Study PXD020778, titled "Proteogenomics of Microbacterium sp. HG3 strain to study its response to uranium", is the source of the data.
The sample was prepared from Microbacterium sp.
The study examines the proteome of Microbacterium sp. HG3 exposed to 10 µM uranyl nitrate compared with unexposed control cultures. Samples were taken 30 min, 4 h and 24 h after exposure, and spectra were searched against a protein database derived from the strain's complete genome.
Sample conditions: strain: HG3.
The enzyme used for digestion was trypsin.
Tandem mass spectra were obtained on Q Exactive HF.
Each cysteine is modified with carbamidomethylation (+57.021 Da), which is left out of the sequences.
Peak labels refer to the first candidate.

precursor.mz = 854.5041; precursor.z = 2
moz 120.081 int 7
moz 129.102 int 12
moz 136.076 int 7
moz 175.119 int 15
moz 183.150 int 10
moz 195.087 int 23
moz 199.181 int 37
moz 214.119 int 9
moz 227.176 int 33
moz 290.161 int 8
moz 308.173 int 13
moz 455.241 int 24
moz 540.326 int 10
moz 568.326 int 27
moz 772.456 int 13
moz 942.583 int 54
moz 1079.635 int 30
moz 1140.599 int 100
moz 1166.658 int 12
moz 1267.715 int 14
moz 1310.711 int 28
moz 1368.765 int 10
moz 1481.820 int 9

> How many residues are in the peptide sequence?
16 amino acid residues.

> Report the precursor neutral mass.
In daltons, 1706.994, from (m/z − 1.00728) × 2.

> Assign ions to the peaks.
175.12 -> y1 +R; 772.46 -> y7; 942.58 -> y9 +GL; 1079.64 -> y10 +H; 540.33 -> y10^2+; 1166.66 -> y11 +S; 1267.72 -> y12 +T; 1368.77 -> y13 +T; 1481.82 -> y14 +L; 227.18 -> b2 +LI; 199.18 -> a2; 195.09 -> HG internal; 308.17 -> HGL internal

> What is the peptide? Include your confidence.
LILTTSHGLALTQALR
Match confidence: highly likely
Probably co-isolated: FLHGLPGVDAVGLEQR, charge 2, m/z 854.46; its peaks: 455.24 -> b4; 568.33 -> b5; 1140.60 -> y11; 1310.71 -> y13